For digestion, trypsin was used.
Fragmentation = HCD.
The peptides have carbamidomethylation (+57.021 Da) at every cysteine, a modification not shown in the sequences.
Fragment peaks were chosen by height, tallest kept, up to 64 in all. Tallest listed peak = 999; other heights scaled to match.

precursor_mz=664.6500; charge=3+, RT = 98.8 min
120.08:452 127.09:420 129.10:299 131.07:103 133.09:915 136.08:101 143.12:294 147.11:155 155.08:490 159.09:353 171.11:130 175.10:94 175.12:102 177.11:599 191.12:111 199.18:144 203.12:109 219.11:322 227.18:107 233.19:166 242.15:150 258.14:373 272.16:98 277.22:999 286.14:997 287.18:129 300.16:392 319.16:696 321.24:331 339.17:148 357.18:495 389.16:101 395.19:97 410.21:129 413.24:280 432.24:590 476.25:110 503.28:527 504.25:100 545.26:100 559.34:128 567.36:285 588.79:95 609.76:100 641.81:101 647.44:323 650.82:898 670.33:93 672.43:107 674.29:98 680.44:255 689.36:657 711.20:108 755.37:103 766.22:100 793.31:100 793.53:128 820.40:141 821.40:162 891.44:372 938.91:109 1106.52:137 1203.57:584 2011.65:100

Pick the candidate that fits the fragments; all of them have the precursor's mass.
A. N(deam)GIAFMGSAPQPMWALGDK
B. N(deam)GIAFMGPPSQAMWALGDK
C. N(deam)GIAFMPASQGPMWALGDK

Option B, N(deam)GIAFMGPPSQAMWALGDK. Matched b and y ions: 10 for A, 13 for B and 9 for C.

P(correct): 99%
Explained peaks:
147.11	y1
319.16	y3
432.24	y4
503.28	y5
689.36	y6
820.40	y7
891.44	y8
1106.52	y10
1203.57	y11
650.82	y12^2+
286.14	b3
357.18	b4
504.25	b5
129.10	y1-18
545.26	y10-17^2+
641.81	y12-18^2+
670.33	y13-18^2+
339.17	b4-18
674.29	b7-18
258.14	a3
476.25	a5
127.09	internal GP-28
143.12	internal GI-28
155.08	internal GP
171.11	internal GI
191.12	internal AF-28
219.11	internal AF
242.15	internal GIA
389.16	internal AMW
120.08	imm. F
159.09	imm. W